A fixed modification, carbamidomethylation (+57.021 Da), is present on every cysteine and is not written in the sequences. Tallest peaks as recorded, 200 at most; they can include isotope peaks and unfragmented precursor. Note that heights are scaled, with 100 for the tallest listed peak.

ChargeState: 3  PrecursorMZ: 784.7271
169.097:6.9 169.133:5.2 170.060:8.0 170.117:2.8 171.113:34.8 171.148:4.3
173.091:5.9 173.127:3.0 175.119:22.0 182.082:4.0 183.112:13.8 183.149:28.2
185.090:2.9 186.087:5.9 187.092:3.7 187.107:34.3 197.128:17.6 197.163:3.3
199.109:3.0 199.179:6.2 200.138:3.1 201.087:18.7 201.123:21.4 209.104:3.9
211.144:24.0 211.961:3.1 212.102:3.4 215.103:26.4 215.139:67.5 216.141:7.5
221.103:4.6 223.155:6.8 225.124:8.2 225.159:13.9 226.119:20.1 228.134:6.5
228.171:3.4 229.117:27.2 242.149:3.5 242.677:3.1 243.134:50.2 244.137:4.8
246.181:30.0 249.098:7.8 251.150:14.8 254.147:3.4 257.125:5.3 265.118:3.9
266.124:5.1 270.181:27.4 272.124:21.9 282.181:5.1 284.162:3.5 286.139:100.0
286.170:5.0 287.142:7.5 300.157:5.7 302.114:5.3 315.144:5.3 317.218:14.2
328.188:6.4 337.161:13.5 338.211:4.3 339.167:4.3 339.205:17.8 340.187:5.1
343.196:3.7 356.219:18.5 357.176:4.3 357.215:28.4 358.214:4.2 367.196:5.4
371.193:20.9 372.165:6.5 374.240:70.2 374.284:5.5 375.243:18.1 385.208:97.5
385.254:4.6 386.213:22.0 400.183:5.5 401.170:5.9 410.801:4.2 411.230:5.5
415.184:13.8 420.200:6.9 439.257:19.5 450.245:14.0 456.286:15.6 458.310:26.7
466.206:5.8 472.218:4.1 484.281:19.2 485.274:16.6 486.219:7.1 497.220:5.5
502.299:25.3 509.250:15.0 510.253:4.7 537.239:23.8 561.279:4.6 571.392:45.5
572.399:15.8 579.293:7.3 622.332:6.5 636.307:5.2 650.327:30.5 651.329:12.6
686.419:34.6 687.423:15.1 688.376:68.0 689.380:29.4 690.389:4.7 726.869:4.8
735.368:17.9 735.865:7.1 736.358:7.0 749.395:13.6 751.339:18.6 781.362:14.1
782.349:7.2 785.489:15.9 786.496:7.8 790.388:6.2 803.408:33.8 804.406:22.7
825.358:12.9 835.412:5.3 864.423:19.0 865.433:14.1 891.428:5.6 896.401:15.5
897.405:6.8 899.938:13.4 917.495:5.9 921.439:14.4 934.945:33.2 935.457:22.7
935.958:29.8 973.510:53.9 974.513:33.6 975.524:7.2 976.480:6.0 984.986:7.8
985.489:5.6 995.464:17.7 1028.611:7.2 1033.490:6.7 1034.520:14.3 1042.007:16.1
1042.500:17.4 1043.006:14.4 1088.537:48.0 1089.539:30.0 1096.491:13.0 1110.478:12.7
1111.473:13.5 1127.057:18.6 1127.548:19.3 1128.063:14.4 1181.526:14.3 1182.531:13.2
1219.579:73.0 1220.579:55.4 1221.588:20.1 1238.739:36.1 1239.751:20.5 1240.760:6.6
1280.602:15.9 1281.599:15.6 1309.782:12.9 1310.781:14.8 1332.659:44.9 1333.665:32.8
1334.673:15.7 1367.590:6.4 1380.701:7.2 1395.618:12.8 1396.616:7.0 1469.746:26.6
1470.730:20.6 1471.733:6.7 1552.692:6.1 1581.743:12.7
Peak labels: 246.181 = y2 +VK, 317.218 = y3 +A, 374.240 = y4 +G, 502.299 = y5 +Q, 688.376 = y6 +W, 803.408 = y7 +D, 973.510 = y9 +GL, 1088.537 = y10 +D, 1219.579 = y11 +M, 1332.659 = y12 +L, 735.368 = y13^2+ +H, 934.945 = y17^2+, 1042.007 = y19^2+ +DV, 1127.057 = y21^2+ +GL, 270.181 = b3 +VGL, 385.208 = b4 +D, 484.281 = b5 +V, 228.171 = y2-18, 357.215 = y4-17, 485.274 = y5-17, 790.388 = y14-18^2+, 1033.490 = y19-17^2+, 367.196 = b4-18, 228.134 = int(GAV), 257.125 = int(QGA), 272.124 = int(AEA), 286.139 = int(GLD), 300.157 = int(VAE), 328.188 = int(LDV), 337.161 = int(AQH), 371.193 = int(VAEA), 372.165 = int(WQG), 400.183 = int(AEAQ), 401.170 = int(DGLD), 415.184 = int(DVAE), 450.245 = int(AQHL), 466.206 = int(EAQH), 472.218 = int(GLDW), 497.220 = int(HLMD), 510.253 = int(QHLM), 287.142 = int(GLD) M+1, 375.243 = y4 M+1, 386.213 = b4 M+1, 689.380 = y6 M+1, 690.389 = y6 M+2, 735.865 = y13^2+ M+1, 804.406 = y7 M+1, 974.513 = y9 M+1, 975.524 = y9 M+2, 1089.539 = y10 M+1, 1220.579 = y11 M+1, 1221.588 = y11 M+2, 1333.665 = y12 M+1, 1334.673 = y12 M+2
Proposed peptides:
1. VGLDVAEAQHLMDGLDWQGAVK, 99%
Formula: C103H162N28O33S
Monoisotopic mass: 2351.1580 Da
Matched intensity: 44%
Neutral mass: 2351.159 Da
Order taken from the database: G2-L3, A6-Q9, G14-L15, V21-K22

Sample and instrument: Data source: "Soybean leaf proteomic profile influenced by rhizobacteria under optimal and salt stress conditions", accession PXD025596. Sample: Glycine max. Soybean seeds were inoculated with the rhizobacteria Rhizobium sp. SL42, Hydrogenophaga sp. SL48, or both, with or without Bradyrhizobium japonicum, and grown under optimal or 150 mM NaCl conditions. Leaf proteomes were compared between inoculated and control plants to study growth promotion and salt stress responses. Leaf protein extracted with a plant total protein kit after methanol/acetone washes, tryptic digestion, shotgun LC-MS/MS on Orbitrap, Mascot search against soybean RefSeq. Sample conditions: material: leaf; setting: growth chamber, vermiculite; time: 28 days after planting. Cleavage enzyme: trypsin. The instrument used was Q Exactive HF.